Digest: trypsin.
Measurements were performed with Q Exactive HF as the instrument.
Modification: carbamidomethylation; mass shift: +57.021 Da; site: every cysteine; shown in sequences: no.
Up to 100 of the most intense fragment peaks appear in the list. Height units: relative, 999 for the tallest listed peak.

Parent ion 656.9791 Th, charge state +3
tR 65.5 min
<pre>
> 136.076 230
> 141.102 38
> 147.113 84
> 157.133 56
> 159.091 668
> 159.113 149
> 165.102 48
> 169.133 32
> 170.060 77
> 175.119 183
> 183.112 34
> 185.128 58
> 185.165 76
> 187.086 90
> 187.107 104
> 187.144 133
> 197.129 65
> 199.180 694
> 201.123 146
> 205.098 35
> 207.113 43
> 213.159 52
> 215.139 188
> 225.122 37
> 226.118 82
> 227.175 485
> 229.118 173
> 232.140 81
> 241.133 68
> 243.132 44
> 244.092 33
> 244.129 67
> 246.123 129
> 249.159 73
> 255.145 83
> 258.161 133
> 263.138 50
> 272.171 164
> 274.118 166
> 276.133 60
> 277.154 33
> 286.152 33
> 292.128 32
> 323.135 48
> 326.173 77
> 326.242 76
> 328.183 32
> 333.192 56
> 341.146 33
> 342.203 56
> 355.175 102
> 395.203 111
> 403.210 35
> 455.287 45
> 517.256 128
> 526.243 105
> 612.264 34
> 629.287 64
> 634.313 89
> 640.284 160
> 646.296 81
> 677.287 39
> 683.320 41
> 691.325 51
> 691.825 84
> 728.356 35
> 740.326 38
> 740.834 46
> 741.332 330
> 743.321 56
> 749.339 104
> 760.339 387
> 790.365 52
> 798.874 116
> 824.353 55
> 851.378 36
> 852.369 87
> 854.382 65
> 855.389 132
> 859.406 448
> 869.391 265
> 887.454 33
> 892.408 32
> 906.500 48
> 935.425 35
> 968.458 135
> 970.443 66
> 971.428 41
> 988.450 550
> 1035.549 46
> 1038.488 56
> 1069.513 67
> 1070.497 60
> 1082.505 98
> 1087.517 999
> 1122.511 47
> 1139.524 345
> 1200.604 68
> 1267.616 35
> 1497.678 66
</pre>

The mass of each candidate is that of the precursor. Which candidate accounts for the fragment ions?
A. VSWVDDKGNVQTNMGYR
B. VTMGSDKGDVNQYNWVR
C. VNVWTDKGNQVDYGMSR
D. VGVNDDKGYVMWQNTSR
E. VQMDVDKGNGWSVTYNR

A, VSWVDDKGNVQTNMGYR.

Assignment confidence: 99%
Interpreted peaks: 136.076 [immonium Y] | 159.091 [immonium W] | 159.113 [a2] | 175.119 [y1] | 187.107 [b2] | 355.175 [b3-H2O] | 395.203 [y3] | 526.243 [y4] | 634.313 [y11 2+] | 640.284 [y5] | 691.825 [y12 2+] | 741.332 [y6] | 749.339 [y13 2+] | 790.365 [y14-NH3 2+] | 798.874 [y14 2+] | 851.378 [y7-H2O] | 852.369 [y7-NH3] | 869.391 [y7] | 935.425 [y16 2+] | 968.458 [y8] | 1082.505 [y9] | 1139.524 [y10] | 1267.616 [y11] | 1497.678 [y13]
Probable second peptide in the scan: IIVEVNENMPR [z=2] - 227.175 [b2] | 272.171 [y2] | 326.242 [b3] | 403.210 [y3] | 455.287 [b4] | 517.256 [y4] | 646.296 [y5] | 760.339 [y6] | 859.406 [y7] | 988.450 [y8] | 1087.517 [y9] | 1200.604 [y10]